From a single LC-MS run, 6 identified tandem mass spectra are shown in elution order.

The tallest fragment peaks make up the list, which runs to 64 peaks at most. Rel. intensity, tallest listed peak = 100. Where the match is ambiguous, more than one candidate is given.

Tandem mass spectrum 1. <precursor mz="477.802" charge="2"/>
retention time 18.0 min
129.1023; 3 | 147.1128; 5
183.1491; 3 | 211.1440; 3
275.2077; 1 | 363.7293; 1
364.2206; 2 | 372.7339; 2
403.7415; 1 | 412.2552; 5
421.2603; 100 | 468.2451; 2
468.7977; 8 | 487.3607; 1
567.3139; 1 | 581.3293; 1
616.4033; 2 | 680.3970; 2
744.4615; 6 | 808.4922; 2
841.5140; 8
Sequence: IPQEIVKK
How sure: almost certain, 99%
Explained peaks:
129.1023; 3 y1-H2O | 147.1128; 5 y1
183.1491; 3 a2 | 211.1440; 3 b2
275.2077; 1 y2 | 363.7293; 1 y6-H2O^2
364.2206; 2 y6-NH3^2 | 372.7339; 2 y6^2
403.7415; 1 ? | 412.2552; 5 y7-H2O^2
421.2603; 100 y7^2 | 468.2451; 2 b4
468.7977; 8 p-H2O^2 | 487.3607; 1 y4
567.3139; 1 int. PQEIV | 581.3293; 1 b5
616.4033; 2 y5 | 680.3970; 2 b6
744.4615; 6 y6 | 808.4922; 2 b7
841.5140; 8 y7

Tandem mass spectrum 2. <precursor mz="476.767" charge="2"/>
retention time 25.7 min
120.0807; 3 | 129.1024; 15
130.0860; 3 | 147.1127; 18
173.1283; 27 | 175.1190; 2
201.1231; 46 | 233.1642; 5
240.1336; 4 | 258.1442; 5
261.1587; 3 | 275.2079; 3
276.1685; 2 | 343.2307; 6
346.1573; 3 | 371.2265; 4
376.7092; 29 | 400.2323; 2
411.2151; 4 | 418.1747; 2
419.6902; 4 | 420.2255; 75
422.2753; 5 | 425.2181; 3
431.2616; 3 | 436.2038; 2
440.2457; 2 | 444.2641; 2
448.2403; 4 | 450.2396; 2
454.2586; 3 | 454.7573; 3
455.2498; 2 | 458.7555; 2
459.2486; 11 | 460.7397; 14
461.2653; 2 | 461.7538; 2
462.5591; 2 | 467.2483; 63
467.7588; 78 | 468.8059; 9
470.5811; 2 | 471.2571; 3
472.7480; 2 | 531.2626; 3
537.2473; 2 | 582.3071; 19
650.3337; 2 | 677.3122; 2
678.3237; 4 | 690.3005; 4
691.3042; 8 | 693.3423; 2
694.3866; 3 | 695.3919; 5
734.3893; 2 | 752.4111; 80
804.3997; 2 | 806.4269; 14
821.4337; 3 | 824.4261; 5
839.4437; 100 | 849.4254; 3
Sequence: ISGLC[Carbamidomethyl]FKK
How sure: almost certain, 99%
Explained peaks:
120.0807; 3 F immonium | 129.1024; 15 y1-H2O
130.0860; 3 y1-NH3 | 147.1127; 18 y1
173.1283; 27 a2 | 175.1190; 2 ?
201.1231; 46 b2 | 233.1642; 5 ?
240.1336; 4 b3-H2O | 258.1442; 5 b3
261.1587; 3 ? | 275.2079; 3 y2
276.1685; 2 int. FK | 343.2307; 6 a4
346.1573; 3 ? | 371.2265; 4 b4
376.7092; 29 y6^2 | 400.2323; 2 ?
411.2151; 4 ? | 418.1747; 2 int. SGLC[Carbamidomethyl]
419.6902; 4 ? | 420.2255; 75 y7^2
422.2753; 5 y3 | 425.2181; 3 ?
431.2616; 3 ? | 436.2038; 2 int. C[Carbamidomethyl]FK
440.2457; 2 ? | 444.2641; 2 ?
448.2403; 4 ? | 450.2396; 2 ?
454.2586; 3 ? | 454.7573; 3 ?
455.2498; 2 ? | 458.7555; 2 ?
459.2486; 11 ? | 460.7397; 14 ?
461.2653; 2 ? | 461.7538; 2 ?
462.5591; 2 ? | 467.2483; 63 ?
467.7588; 78 p-H2O^2 | 468.8059; 9 ?
470.5811; 2 ? | 471.2571; 3 ?
472.7480; 2 ? | 531.2626; 3 b5
537.2473; 2 ? | 582.3071; 19 y4
650.3337; 2 a6 | 677.3122; 2 ?
678.3237; 4 b6 | 690.3005; 4 ?
691.3042; 8 ? | 693.3423; 2 ?
694.3866; 3 ? | 695.3919; 5 y5
734.3893; 2 ? | 752.4111; 80 y6
804.3997; 2 ? | 806.4269; 14 b7
821.4337; 3 y7-H2O | 824.4261; 5 ?
839.4437; 100 y7 | 849.4254; 3 ?

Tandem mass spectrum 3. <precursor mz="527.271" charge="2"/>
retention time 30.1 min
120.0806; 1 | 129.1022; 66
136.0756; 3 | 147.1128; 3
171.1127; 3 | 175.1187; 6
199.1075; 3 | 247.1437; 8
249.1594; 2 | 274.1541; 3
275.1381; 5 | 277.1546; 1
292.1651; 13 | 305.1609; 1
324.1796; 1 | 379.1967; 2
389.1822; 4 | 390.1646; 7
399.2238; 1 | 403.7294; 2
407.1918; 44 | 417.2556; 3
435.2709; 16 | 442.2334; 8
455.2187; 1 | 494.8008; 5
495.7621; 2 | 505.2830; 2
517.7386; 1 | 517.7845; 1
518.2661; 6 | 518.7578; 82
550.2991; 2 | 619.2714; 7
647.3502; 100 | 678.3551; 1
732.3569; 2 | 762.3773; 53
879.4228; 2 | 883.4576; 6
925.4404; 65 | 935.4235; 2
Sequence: KYDPDLFR
How sure: almost certain, 99%
Explained peaks:
120.0806; 1 F immonium | 129.1022; 66 ?
136.0756; 3 Y immonium | 147.1128; 3 ?
171.1127; 3 ? | 175.1187; 6 y1
199.1075; 3 ? | 247.1437; 8 ?
249.1594; 2 ? | 274.1541; 3 b2-H2O
275.1381; 5 b2-NH3 | 277.1546; 1 ?
292.1651; 13 b2 | 305.1609; 1 y2-NH3
324.1796; 1 y5^2 | 379.1967; 2 a3
389.1822; 4 b3-H2O | 390.1646; 7 b3-NH3
399.2238; 1 ? | 403.7294; 2 ?
407.1918; 44 b3 | 417.2556; 3 ?
435.2709; 16 y3 | 442.2334; 8 ?
455.2187; 1 ? | 494.8008; 5 ?
495.7621; 2 ? | 505.2830; 2 ?
517.7386; 1 ? | 517.7845; 1 ?
518.2661; 6 p-H2O^2 | 518.7578; 82 p-NH3^2
550.2991; 2 y4 | 619.2714; 7 b5
647.3502; 100 y5 | 678.3551; 1 ?
732.3569; 2 b6 | 762.3773; 53 y6
879.4228; 2 b7 | 883.4576; 6 ?
925.4404; 65 y7 | 935.4235; 2 ?

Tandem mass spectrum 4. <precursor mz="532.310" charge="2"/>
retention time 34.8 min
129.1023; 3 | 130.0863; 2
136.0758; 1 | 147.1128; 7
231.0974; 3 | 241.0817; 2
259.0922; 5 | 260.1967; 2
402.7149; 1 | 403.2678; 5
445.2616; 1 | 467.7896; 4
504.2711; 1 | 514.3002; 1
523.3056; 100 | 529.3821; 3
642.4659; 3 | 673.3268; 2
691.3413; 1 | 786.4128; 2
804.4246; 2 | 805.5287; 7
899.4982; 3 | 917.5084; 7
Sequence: EEYLRLLK
How sure: almost certain, 99%
Explained peaks:
129.1023; 3 y1-H2O | 130.0863; 2 y1-NH3
136.0758; 1 Y immonium | 147.1128; 7 y1
231.0974; 3 a2 | 241.0817; 2 b2-H2O
259.0922; 5 b2 | 260.1967; 2 y2
402.7149; 1 b6^2 | 403.2678; 5 y6^2
445.2616; 1 ? | 467.7896; 4 y7^2
504.2711; 1 ? | 514.3002; 1 ?
523.3056; 100 p-H2O^2 | 529.3821; 3 y4
642.4659; 3 y5 | 673.3268; 2 b5-H2O
691.3413; 1 b5 | 786.4128; 2 b6-H2O
804.4246; 2 b6 | 805.5287; 7 y6
899.4982; 3 b7-H2O | 917.5084; 7 b7

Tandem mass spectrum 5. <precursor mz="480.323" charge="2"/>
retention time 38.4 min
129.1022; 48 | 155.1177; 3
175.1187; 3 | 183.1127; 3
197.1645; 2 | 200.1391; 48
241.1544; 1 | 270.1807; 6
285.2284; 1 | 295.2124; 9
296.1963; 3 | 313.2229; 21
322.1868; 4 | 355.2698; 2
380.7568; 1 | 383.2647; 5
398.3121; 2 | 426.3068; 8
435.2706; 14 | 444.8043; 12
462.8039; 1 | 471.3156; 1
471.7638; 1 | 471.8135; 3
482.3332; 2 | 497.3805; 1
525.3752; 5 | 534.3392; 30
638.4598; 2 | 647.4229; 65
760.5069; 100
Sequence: AKILVIFR
How sure: almost certain, 99%
Explained peaks:
129.1022; 48 ? | 155.1177; 3 ?
175.1187; 3 y1 | 183.1127; 3 b2-NH3
197.1645; 2 ? | 200.1391; 48 b2
241.1544; 1 ? | 270.1807; 6 ?
285.2284; 1 a3 | 295.2124; 9 b3-H2O
296.1963; 3 b3-NH3 | 313.2229; 21 b3
322.1868; 4 y2 | 355.2698; 2 int. KIL
380.7568; 1 y6^2 | 383.2647; 5 ?
398.3121; 2 a4 | 426.3068; 8 b4
435.2706; 14 y3 | 444.8043; 12 y7^2
462.8039; 1 ? | 471.3156; 1 p-H2O^2
471.7638; 1 ? | 471.8135; 3 p-NH3^2
482.3332; 2 ? | 497.3805; 1 a5
525.3752; 5 b5 | 534.3392; 30 y4
638.4598; 2 b6 | 647.4229; 65 y5
760.5069; 100 y6

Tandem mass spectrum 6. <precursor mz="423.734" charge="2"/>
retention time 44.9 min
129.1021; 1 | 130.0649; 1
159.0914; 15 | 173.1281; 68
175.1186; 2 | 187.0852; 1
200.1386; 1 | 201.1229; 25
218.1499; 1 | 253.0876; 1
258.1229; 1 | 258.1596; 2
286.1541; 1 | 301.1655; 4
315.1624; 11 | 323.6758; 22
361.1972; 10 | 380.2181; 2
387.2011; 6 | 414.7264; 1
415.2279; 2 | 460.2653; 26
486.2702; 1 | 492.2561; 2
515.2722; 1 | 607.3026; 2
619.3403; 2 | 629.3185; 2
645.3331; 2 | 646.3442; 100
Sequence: SLWVWR
How sure: almost certain, 98%
Explained peaks:
129.1021; 1 ? | 130.0649; 1 ?
159.0914; 15 W immonium | 173.1281; 68 a2
175.1186; 2 y1 | 187.0852; 1 ?
200.1386; 1 ? | 201.1229; 25 b2
218.1499; 1 ? | 253.0876; 1 ?
258.1229; 1 ? | 258.1596; 2 int. WV-CO
286.1541; 1 int. WV | 301.1655; 4 ?
315.1624; 11 y4-NH3^2 | 323.6758; 22 y4^2
361.1972; 10 y2 | 380.2181; 2 y5^2
387.2011; 6 b3 | 414.7264; 1 p-H2O^2
415.2279; 2 ? | 460.2653; 26 y3
486.2702; 1 b4 | 492.2561; 2 ?
515.2722; 1 ? | 607.3026; 2 ?
619.3403; 2 ? | 629.3185; 2 y4-NH3
645.3331; 2 ? | 646.3442; 100 y4

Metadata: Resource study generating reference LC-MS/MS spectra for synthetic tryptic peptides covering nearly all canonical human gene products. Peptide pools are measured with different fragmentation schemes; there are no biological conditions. Sample conditions: run type: standard. MS/MS fragmentation: HCD. The peptides are synthetic standards.